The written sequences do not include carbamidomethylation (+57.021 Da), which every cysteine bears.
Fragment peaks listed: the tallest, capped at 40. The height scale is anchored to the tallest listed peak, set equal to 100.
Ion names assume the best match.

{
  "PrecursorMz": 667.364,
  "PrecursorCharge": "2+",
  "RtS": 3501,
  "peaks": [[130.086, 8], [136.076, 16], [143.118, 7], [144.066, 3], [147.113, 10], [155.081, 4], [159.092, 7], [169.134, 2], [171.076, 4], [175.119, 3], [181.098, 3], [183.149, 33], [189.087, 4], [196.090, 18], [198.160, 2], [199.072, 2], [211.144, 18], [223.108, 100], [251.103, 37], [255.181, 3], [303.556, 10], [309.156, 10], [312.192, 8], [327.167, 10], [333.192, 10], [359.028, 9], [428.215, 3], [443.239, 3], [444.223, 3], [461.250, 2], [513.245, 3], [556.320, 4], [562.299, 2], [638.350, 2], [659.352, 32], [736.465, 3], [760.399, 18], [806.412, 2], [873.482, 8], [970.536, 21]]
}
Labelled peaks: 147.11 y1; 333.19 y2; 461.25 y3; 562.30 y4; 659.35 y5; 760.40 y6; 970.54 y8; 251.10 b2; 130.09 y1-NH3; 443.24 y3-H2O; 444.22 y3-NH3; 223.11 a2; 183.15 LP-CO internal; 211.14 LP internal; 309.16 PTQ-H2O internal; 312.19 PLT internal; 327.17 PTQ internal; 428.22 TPTQ internal; 513.25 PTQW internal; 638.35 PLTPTQ internal; 136.08 imm Y; 159.09 imm W
Match: SYLPLTPTQWK, confident, 99%
Chemical formula: C64H96N14O17
Share of listed intensity explained: 80%
Species: Equus caballus
Precursor neutral mass: 1332.713 Da
Residues whose order the peaks leave open: S1-Y2, P4-L5

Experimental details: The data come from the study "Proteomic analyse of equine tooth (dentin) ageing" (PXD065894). The sample was obtained from Equus caballus. Recorded for this sample: material: dentin. Digestion protease: trypsin. Measurements were performed with Q Exactive HF as the instrument.